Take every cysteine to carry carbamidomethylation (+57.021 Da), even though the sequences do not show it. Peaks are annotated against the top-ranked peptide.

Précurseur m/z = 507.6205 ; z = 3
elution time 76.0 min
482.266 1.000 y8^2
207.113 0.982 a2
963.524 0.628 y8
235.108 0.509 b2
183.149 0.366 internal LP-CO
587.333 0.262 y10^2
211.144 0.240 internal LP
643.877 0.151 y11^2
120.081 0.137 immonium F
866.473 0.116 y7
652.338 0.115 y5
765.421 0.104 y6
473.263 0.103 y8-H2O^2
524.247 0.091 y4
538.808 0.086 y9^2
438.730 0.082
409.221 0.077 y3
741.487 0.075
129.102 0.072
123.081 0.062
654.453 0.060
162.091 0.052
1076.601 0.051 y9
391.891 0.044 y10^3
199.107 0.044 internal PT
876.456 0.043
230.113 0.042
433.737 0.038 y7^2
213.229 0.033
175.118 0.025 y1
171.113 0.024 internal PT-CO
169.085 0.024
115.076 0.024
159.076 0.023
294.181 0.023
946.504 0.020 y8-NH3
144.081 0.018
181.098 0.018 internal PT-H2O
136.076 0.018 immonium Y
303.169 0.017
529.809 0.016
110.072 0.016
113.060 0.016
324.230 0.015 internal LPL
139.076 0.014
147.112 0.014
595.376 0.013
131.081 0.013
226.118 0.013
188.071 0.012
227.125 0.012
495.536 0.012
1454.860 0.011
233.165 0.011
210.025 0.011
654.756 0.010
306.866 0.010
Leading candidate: SFLPLPTIKDAYR
Confidence: 99%
Monoisotopic mass: 1519.8399 Da | Mass error: -0.1 ppm | Explained intensity: 86% | Measured neutral mass: 1519.840 Da

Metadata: Source organism: Homo sapiens. The sample: material: lung tissue; clinical group: adjacent non-malignant lung tissue; method: nanoLC-MS/MS, Q Exactive Plus, data-dependent, label-free. The technique used to fragment the peptides was HCD.